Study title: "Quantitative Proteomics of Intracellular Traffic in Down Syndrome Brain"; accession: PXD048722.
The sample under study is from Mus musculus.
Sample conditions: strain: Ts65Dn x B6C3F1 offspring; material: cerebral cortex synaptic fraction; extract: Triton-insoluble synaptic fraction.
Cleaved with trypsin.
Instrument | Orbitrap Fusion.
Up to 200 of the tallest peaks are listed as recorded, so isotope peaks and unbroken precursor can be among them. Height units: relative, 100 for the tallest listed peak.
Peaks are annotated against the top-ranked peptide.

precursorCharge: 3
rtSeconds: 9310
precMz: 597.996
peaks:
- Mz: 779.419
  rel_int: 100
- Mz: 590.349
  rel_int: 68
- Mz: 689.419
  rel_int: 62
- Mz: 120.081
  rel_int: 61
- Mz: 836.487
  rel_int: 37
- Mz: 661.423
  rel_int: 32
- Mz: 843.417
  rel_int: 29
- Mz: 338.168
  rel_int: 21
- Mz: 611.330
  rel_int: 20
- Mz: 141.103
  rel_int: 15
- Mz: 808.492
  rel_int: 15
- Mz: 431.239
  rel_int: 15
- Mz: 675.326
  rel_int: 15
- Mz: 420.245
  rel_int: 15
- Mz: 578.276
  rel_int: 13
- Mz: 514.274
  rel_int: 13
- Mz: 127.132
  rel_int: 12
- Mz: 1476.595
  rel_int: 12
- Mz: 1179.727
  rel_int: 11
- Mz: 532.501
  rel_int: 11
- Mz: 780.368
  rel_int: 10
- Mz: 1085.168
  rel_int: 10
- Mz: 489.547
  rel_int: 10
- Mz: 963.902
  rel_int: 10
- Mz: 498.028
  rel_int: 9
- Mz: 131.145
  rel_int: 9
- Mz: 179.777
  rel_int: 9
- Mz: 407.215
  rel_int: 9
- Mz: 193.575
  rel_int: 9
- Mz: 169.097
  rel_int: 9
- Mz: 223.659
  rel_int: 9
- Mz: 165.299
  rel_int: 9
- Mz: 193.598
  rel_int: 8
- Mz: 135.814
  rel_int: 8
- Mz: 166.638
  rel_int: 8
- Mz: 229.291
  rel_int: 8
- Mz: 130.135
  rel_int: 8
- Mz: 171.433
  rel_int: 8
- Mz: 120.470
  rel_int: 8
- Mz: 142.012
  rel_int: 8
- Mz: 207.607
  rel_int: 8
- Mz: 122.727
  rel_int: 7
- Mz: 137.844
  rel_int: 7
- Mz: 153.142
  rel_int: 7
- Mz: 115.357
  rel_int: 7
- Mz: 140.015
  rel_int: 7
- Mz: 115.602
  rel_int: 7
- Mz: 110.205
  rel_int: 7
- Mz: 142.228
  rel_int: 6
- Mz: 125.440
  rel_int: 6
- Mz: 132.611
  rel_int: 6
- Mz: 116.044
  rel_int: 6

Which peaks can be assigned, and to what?
mz,ion
431.239,y4
578.276,y5
675.326,y6
338.168,y6^2
843.417,y8
420.245,b1
590.349,b3
689.419,b4
836.487,b5
207.607,y4-17^2
514.274,y5-64
611.330,y6-64
779.419,y8-64
661.423,a4
808.492,a5
141.103,PA-28 internal
169.097,PA internal
120.081,imm(F)
127.132,reporter ion
130.135,reporter ion
131.145,reporter ion

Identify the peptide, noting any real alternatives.
- [+304.2071]-DLGVFIPAPM[+15.9949]AQGR - high, 99%

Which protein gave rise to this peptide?
Eukaryotic translation initiation factor 4 gamma 2 (Eif4g2, Q62448), residues 333 to 346.

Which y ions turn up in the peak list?
y4, y5, y6 and y8.

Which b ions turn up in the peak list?
b1, b3, b4 and b5.

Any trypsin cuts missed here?
There are none.